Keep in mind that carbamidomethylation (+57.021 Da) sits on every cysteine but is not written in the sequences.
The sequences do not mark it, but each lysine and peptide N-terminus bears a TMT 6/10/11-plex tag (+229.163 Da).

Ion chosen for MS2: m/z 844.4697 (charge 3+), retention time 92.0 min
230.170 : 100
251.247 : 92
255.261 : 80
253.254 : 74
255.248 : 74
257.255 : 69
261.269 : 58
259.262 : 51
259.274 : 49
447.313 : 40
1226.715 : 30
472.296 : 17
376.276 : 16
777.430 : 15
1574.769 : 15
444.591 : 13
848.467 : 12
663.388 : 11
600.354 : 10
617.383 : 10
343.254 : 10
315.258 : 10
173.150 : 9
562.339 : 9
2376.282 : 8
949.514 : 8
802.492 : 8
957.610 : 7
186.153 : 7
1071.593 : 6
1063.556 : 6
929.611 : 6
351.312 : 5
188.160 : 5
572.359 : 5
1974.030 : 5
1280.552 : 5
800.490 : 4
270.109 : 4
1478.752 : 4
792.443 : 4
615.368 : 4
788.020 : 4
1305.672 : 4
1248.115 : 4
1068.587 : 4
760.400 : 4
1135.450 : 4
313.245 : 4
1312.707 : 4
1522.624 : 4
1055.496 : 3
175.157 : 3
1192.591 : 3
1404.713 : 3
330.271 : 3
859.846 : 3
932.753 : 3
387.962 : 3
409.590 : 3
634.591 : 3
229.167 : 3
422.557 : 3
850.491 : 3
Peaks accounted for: 376.28 y1 | 447.31 y2 | 562.34 y3 | 663.39 y4 | 777.43 y5 | 848.47 y6 | 949.51 y7 | 1063.56 y8 | 1192.59 y9 | 1305.67 y10 | 343.25 b1 | 472.30 b2 | 600.35 b3 | 957.61 b4 | 1226.72 b7 | 760.40 y5-NH3 | 315.26 a1 | 572.36 a3 | 270.11 PGD internal | 615.37 EQK internal | 230.17 cleaved tag
Ranked matches:
* IEQKPGDLENTANTDAK | high
Formula: C100[13C]12H186N25[15N]3O37; Protein's organism: Mytilus galloprovincialis

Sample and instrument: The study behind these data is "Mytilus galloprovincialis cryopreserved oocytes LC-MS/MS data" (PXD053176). Derived from Mytilus galloprovincialis. Sample conditions: material: oocytes; multiplexed conditions: seawater control, DMSO 1.5 M, ethylene glycol 1.5 M, each cryoprotectant with flash freezing or monitored slow freezing; fraction: 4. Digested with trypsin. Spectra from LTQ Orbitrap Elite.